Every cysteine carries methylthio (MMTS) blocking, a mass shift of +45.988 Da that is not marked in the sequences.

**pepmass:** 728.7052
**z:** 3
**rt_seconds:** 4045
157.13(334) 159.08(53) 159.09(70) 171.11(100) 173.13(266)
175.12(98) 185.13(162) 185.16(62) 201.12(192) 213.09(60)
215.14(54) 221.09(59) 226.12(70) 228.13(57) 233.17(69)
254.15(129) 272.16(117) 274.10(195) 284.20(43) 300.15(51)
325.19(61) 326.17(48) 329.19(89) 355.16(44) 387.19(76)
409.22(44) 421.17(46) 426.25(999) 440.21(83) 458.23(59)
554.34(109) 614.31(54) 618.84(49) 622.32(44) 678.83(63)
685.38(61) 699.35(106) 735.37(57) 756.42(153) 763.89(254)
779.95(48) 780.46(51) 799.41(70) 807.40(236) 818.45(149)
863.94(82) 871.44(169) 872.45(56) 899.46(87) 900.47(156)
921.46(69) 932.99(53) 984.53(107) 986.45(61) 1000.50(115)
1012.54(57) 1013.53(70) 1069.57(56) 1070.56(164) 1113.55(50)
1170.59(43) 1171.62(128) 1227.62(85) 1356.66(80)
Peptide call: ALSADLSGLENELDAMKPPGR
Assignment confidence: very high, 99%
Modifications: none
Chemical formula: C92H154N26O33S
Calculated monoisotopic mass: 2183.0892 Da
Mass error: +2.1 ppm
Matched intensity: 69%
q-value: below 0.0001
From protein: LOW QUALITY PROTEIN: microtubule-actin cross-linking factor 1, isoforms 1/2/3/5 (LOC103512109, A0A3Q0J321)
Order not fixed by the main ion series: A1-L2, N11-E12, P19-G20
Assignments: 175.12: y1, 329.19: y3, 426.25: y4, 554.34: y5, 685.38: y6, 756.42: y7, 871.44: y8, 984.53: y9, 1227.62: y11, 614.31: y11^2, 1356.66: y12, 678.83: y12^2, 735.37: y13^2, 763.89: y14^2, 807.40: y15^2, 863.94: y16^2, 921.46: y17^2, 1000.50: y19^2, 185.13: b2, 272.16: b3, 458.23: b5, 409.22: y4-17, 254.15: b3-18, 325.19: b4-18, 440.21: b5-18, 157.13: a2, 159.08: int SA, 171.11: int GL, 173.13: int LS-28, 201.12: int LS, 274.10: int SAD, 300.15: int ADL, 387.19: int LSAD

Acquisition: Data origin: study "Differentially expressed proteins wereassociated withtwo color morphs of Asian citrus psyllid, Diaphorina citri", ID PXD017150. The specimen is from Diaphorina citri. Enzyme: trypsin. The spectra were recorded on Q Exactive.